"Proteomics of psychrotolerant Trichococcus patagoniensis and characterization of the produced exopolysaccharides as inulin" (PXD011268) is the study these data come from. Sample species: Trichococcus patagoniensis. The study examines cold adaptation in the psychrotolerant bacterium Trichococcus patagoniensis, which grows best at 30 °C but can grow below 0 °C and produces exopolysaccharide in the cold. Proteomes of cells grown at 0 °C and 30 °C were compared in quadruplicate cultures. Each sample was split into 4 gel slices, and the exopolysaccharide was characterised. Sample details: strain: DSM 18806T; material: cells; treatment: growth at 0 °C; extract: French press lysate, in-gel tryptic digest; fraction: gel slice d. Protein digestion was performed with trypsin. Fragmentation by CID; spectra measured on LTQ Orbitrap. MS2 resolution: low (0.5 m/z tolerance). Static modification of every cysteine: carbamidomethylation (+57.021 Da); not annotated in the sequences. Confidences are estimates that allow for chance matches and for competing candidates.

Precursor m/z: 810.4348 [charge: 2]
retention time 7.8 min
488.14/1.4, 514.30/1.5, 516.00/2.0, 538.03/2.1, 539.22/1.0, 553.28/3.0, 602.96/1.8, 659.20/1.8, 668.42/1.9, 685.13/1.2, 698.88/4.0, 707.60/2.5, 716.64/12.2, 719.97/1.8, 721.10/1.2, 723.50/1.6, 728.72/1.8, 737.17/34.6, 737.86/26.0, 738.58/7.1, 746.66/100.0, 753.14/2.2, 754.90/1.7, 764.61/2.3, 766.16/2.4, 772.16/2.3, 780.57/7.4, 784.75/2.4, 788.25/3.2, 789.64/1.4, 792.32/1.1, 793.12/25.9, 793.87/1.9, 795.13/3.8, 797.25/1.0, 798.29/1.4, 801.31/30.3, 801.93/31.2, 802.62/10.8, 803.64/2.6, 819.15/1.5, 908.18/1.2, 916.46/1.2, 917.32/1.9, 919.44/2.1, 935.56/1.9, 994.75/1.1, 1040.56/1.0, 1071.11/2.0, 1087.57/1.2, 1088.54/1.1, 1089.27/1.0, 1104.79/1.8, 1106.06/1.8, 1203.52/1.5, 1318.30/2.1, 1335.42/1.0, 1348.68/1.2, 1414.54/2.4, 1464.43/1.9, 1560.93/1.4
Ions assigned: 737.17 (b13^2), 780.57 (b7-H2O), 801.31 (precursor-H2O^2)
Top candidate: RPYVPGQHGPNNRK
Assignment confidence: 98%
Not ruled out: -
Mods: none
Formula: C70H110N26O19
Calculated mass: 1618.8441 Da
Error: +6.8 ppm
Matched intensity: 19%
Species: Trichococcus patagoniensis
Order taken from the database: R1-R13